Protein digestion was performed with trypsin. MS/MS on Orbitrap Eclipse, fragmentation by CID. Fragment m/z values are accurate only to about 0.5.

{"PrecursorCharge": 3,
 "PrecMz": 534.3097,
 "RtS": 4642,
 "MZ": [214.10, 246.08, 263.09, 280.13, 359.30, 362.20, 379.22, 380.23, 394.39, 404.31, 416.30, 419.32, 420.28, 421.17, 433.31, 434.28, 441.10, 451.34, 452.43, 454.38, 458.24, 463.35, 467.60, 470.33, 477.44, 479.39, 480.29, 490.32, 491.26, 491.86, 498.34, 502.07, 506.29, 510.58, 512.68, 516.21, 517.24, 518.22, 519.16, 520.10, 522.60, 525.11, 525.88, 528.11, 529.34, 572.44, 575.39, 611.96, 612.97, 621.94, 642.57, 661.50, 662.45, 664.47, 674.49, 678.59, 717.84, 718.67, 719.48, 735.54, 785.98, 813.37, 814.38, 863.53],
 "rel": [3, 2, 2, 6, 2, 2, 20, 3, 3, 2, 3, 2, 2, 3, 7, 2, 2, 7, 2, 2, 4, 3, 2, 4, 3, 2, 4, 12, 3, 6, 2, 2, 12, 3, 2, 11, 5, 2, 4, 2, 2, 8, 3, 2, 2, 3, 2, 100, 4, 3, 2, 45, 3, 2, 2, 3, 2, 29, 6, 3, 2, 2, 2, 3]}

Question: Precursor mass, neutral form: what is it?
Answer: 1599.907 Da; that is (m/z − 1.00728) times 3.

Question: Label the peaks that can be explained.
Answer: {"280.13": "y2", "379.22": "y3", "380.23": "y3 M+1", "433.31": "b2", "434.28": "b2 M+1", "490.32": "b3", "491.26": "b3 M+1", "611.96": "b10^2", "661.50": "b11^2", "674.49": "b5", "718.67": "b12^2"}

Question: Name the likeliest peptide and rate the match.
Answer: [TMTpro]-GAGALLQHGLVNF (99%)

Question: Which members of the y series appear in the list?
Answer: y2 and y3.

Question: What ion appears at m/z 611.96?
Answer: The m/z 611.96 peak is b10^2, meaning the first 10 residues (GAGALLQHGL), charge 2+.

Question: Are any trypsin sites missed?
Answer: Missed cleavages: none.

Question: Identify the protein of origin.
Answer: Serine--tRNA ligase, mitochondrial (SARS2, Q9NP81), residues 233 to 245.